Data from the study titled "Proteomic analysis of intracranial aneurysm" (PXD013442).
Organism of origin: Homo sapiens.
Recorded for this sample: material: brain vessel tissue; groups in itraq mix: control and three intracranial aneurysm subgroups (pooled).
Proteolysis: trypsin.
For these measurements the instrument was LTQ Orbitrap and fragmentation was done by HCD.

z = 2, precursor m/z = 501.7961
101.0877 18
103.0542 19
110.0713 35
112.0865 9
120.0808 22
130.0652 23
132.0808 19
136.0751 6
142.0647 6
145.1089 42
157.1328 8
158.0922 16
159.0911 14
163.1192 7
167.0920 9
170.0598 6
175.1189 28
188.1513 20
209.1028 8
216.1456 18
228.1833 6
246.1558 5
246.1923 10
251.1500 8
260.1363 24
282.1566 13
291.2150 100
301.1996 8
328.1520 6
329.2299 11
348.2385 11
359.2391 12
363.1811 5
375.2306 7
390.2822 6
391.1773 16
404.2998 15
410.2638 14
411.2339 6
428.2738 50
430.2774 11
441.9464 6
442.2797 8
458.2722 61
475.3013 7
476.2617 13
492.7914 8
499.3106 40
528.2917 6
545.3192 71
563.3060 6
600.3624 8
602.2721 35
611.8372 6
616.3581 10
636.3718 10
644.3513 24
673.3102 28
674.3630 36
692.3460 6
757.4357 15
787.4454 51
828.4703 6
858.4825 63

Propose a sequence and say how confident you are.
(+144.10)-ALEWLAR (near certain, 99%)

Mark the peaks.
y1 +R	175.12
y2 +A	246.16
y3 +L	359.24
y4 +W	545.32
y5 +E	674.36
y6 +L	787.45
b1 +(+144.10)-A	216.15
b2 +L	329.23
b3 +E	458.27
b4 +W	644.35
b5 +L	757.44
b6 +A	828.47
y1-NH3	158.09
y4-NH3	528.29
a1	188.15
a3	430.28
a4	616.36
precursor-H2O^2+	492.79
imm(R-NH3)	112.09
imm(W)	159.09
cleaved tag	145.11

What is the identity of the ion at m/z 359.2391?
m/z 359.2391 = y3; the last 3 residues (LAR), charge 1+.

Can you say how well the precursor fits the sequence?
Expected m/z 501.7963; deviation -0.4 ppm.

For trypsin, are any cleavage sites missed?
None.